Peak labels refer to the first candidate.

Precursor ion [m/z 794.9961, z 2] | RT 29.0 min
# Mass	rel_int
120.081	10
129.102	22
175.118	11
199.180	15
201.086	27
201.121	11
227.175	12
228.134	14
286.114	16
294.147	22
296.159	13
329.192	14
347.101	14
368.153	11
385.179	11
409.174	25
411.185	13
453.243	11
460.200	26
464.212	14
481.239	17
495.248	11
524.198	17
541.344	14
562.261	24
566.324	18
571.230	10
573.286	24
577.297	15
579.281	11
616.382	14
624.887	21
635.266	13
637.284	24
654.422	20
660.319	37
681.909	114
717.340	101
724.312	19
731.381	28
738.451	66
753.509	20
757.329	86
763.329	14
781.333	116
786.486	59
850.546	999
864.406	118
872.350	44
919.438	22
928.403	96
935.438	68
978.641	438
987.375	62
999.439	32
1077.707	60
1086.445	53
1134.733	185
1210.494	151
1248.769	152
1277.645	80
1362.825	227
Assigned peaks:
175.118 → y1 +R
329.192 → y3 +GP
541.344 → y5 +LV
654.422 → y6 +L
850.546 → y8 +PV
978.641 → y9 +K
1077.707 → y10 +V
1134.733 → y11 +G
1248.769 → y12 +N
624.887 → y12++
1362.825 → y13 +N
681.909 → y13++
738.451 → y14++ +L
227.175 → b2 +IL
616.382 → y12-NH3++
495.248 → b5-NH3
199.180 → a2
786.486 → parent-NH3++
228.134 → LN internal
286.114 → NNG internal
385.179 → NNGV internal
What it could be:
#1 ILNNGVKPVLLVGPR [0.99]
Chemical formula: C73H129N21O18; Share of listed intensity explained: 62%; From protein: pyruvate decarboxylase (PPAR00522_LOCUS19080, A0A7S0VED7); Residues: 209-223; Residues the ladder does not order: P8-V9, L11-V12, G13-P14

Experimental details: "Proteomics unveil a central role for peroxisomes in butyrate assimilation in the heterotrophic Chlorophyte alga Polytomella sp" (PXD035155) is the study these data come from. The analysed material came from Polytomella sp. SAG 198.80. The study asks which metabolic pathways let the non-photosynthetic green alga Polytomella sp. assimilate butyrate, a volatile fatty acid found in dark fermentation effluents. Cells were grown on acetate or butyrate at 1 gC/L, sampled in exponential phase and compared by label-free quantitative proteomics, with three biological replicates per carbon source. Total cell proteins stacked in 12% SDS-PAGE, in-gel trypsin digestion; nanoLC-MS/MS on Ultimate 3000 RSLCnano with C18 column (80 min gradient) and Q Exactive HF; label-free MS1 quantification. Sample details: strain: SAG 198.80; material: cells; medium: HBP medium with butyrate (1 gC/L); time: exponential growth phase. Peptides were produced with trypsin as the protease. Mass spectrometer: Q Exactive HF.